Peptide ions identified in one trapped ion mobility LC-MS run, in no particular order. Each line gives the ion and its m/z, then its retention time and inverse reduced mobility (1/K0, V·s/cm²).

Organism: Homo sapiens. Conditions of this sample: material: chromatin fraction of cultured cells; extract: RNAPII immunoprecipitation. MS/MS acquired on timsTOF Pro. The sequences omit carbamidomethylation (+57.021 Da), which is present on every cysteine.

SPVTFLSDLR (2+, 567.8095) RT 33.2 min; 1/K0 = 0.884
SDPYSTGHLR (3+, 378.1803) RT 10.2 min; 1/K0 = 0.710
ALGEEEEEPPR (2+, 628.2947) RT 12.2 min; 1/K0 = 0.879
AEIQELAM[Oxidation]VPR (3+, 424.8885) RT 24.0 min; 1/K0 = 0.711
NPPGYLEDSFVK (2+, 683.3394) RT 26.0 min; 1/K0 = 0.959
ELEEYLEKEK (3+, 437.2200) RT 17.8 min; 1/K0 = 0.733
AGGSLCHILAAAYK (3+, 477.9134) RT 25.4 min; 1/K0 = 0.750
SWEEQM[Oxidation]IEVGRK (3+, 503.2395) RT 16.8 min; 1/K0 = 0.772
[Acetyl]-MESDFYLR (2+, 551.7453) RT 34.2 min; 1/K0 = 0.886
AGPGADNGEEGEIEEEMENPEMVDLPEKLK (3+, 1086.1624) RT 33.3 min; 1/K0 = 1.096
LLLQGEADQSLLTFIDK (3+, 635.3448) RT 42.4 min; 1/K0 = 0.821
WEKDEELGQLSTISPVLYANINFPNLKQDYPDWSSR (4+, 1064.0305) RT 42.2 min; 1/K0 = 0.981
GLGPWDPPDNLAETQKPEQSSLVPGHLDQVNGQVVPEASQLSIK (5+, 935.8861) RT 34.4 min; 1/K0 = 1.122
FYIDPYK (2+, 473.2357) RT 23.7 min; 1/K0 = 0.805
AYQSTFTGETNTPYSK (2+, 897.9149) RT 17.9 min; 1/K0 = 1.069
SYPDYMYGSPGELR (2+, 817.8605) RT 25.4 min; 1/K0 = 0.997
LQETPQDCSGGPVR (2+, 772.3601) RT 11.9 min; 1/K0 = 0.961
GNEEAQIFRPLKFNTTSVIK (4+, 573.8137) RT 28.8 min; 1/K0 = 0.862
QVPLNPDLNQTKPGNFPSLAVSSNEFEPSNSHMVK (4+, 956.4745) RT 30.4 min; 1/K0 = 1.105
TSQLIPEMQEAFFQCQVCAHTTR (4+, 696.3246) RT 35.3 min; 1/K0 = 0.869
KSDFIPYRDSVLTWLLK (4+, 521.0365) RT 40.3 min; 1/K0 = 0.798
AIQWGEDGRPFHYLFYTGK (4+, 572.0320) RT 32.2 min; 1/K0 = 0.856
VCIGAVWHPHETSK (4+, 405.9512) RT 17.9 min; 1/K0 = 0.750
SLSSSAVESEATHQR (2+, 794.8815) RT 13.3 min; 1/K0 = 1.083
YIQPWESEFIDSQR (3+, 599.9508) RT 32.7 min; 1/K0 = 0.810
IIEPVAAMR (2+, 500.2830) RT 21.6 min; 1/K0 = 0.783
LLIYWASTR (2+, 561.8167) RT 32.0 min; 1/K0 = 0.911
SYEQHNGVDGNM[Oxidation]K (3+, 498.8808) RT 5.6 min; 1/K0 = 0.720
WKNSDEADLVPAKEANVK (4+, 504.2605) RT 16.0 min; 1/K0 = 0.822
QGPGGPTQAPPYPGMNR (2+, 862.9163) RT 17.9 min; 1/K0 = 1.025
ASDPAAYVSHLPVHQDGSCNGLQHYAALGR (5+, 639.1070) RT 25.8 min; 1/K0 = 0.974
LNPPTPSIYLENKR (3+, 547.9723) RT 23.0 min; 1/K0 = 0.860
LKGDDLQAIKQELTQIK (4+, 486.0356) RT 27.2 min; 1/K0 = 0.792
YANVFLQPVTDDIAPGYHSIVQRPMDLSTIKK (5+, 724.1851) RT 33.5 min; 1/K0 = 0.910
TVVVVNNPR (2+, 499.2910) RT 12.9 min; 1/K0 = 0.828
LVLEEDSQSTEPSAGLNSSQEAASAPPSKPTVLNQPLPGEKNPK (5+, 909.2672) RT 24.6 min; 1/K0 = 1.079
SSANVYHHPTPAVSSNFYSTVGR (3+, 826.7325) RT 19.4 min; 1/K0 = 0.946
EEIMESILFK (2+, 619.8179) RT 35.5 min; 1/K0 = 0.901
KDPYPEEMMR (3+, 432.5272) RT 16.0 min; 1/K0 = 0.762
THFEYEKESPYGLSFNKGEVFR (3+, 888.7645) RT 24.8 min; 1/K0 = 1.051
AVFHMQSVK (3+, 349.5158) RT 14.6 min; 1/K0 = 0.714
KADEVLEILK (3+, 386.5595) RT 25.4 min; 1/K0 = 0.705
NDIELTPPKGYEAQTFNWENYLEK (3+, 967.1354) RT 36.3 min; 1/K0 = 0.988
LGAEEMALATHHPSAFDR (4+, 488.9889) RT 21.7 min; 1/K0 = 0.806
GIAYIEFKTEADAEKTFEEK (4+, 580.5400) RT 28.2 min; 1/K0 = 0.874
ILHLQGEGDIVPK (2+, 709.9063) RT 22.2 min; 1/K0 = 1.019
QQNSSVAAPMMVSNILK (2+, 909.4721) RT 33.3 min; 1/K0 = 1.094
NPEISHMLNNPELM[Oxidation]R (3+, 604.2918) RT 22.8 min; 1/K0 = 0.856